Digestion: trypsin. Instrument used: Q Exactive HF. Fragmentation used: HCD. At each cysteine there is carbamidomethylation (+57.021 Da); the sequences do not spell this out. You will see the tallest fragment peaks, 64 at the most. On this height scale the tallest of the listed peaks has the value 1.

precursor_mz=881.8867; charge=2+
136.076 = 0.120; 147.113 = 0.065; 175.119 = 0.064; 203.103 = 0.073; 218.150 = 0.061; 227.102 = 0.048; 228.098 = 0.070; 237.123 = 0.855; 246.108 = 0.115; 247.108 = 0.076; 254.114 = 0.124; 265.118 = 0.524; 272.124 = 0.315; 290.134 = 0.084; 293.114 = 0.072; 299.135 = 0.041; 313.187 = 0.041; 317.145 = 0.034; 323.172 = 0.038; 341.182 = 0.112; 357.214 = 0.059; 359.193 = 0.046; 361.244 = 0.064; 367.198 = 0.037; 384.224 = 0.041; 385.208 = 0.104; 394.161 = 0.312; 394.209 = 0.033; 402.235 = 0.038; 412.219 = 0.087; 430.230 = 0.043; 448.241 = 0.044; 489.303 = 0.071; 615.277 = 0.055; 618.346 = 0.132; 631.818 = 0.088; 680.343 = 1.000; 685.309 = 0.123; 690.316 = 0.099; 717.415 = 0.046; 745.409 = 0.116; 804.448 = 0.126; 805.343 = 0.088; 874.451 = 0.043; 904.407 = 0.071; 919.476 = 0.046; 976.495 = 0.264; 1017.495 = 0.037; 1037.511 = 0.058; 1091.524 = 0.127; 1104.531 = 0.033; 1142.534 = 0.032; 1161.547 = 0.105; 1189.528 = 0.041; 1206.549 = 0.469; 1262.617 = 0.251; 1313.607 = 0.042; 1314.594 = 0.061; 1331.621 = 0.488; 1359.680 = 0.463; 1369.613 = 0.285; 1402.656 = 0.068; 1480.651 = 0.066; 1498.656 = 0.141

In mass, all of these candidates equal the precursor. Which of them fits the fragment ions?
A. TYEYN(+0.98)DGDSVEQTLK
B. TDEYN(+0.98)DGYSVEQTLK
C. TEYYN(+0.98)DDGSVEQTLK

Best fit: A
Counting the matched b and y ions gives 15 for A, 6 for B and 12 for C.

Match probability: 99%
Matched peaks:
- a2, 237.123
- b2, 265.118
- y11, 1206.549
- b3, 394.161
- y12, 1369.613
- y9, 976.495
- y13, 1498.656
- y5, 618.346
- y10, 1091.524
- y7, 804.448
- y12++, 685.309
- Imm-Y, 136.076
- b2-H2O, 247.108
- YE internal, 293.114
- y4, 489.303
- y13-H2O, 1480.651
- y1, 147.113
- y3, 361.244
- y6, 717.415
- y8, 919.476
- y11-NH3, 1189.528
- y7-NH3++, 394.209